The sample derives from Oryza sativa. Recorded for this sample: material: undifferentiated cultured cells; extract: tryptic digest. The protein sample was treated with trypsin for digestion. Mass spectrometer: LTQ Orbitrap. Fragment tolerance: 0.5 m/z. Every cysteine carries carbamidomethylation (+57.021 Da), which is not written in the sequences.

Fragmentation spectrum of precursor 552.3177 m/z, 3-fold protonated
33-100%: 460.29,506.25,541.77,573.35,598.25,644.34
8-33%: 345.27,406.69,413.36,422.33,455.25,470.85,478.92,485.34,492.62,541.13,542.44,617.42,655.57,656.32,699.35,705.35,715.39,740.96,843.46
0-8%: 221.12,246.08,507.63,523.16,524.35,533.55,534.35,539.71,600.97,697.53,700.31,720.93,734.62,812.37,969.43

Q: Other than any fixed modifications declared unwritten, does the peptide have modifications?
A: No, nothing to report.

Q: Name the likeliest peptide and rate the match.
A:
- RGGAIPFLQAAIDVAR - confident, 99%

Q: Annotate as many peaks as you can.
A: {"y2": 246.08, "y3": 345.27, "b8^2+": 406.69, "y8-H2O^2+": 413.36, "y8^2+": 422.33, "b5": 455.25, "y4": 460.29, "b9^2+": 470.85, "y9^2+": 478.92, "b10^2+": 506.25, "a6": 524.35, "b6-H2O": 534.35, "b11^2+": 541.77, "y5": 573.35, "b12^2+": 598.25, "y11^2+": 600.97, "y6": 644.34, "b13^2+": 656.32, "b7": 699.35, "b7 isotope": 700.31, "b14^2+": 705.35, "y7": 715.39, "b15^2+": 740.96, "b8": 812.37, "y8": 843.46}

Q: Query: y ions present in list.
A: y2, y3, y4, y5, y6, y7, y8, y9 and y11.

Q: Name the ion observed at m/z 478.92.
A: What appears at m/z 478.92 is y9^2+, namely the last 9 residues (LQAAIDVAR), charge 2+.

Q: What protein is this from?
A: Os06g0231300 protein (Os06g0231300, A3B9X9), residues 41 to 56.

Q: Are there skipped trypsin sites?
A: 1 in total, after R1.